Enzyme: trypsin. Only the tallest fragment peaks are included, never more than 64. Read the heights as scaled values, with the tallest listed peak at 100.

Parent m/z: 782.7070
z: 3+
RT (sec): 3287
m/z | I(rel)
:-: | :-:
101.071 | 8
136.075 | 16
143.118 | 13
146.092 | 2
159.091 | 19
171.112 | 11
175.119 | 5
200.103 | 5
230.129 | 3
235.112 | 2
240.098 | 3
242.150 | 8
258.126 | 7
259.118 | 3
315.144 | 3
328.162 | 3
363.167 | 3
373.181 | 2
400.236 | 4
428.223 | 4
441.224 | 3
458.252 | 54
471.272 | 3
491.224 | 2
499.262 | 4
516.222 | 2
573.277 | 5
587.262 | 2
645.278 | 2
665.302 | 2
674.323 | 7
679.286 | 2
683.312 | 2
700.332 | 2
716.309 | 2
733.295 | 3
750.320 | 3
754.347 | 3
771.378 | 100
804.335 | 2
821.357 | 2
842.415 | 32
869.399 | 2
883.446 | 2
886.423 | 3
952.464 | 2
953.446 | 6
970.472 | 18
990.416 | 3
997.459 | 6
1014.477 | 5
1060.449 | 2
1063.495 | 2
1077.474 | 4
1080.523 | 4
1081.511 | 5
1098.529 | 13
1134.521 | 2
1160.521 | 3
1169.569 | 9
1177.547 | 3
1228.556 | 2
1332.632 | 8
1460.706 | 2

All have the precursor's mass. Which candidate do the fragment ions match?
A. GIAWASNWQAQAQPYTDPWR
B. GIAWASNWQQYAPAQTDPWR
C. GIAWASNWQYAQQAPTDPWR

Candidate C. Matched fragment ions of the b and y series: 13 for A, 14 for B and 19 for C.

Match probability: 99%
Peaks accounted for:
101.071,imm. Q
136.075,imm. Y
143.118,a2
159.091,imm. W
171.112,b2
175.119,y1
200.103,int AQ
230.129,int AW-CO
242.150,b3
258.126,int AW
315.144,int WQ
328.162,int AQQ
363.167,int QYA
400.236,a4
428.223,b4
441.224,y3-NH3
458.252,y3
471.272,a5
491.224,int QYAQ
499.262,b5
516.222,int SNWQ
573.277,y4
674.323,y5
683.312,b7-NH3
700.332,b7
754.347,y6-NH3
771.378,y6
842.415,y7
869.399,b8-NH3
886.423,b8
952.464,y8-H2O
953.446,y8-NH3
970.472,y8
997.459,b9-NH3
1014.477,b9
1080.523,y9-H2O
1081.511,y9-NH3
1098.529,y9
1160.521,b10-NH3
1169.569,y10
1177.547,b10
1332.632,y11
1460.706,y12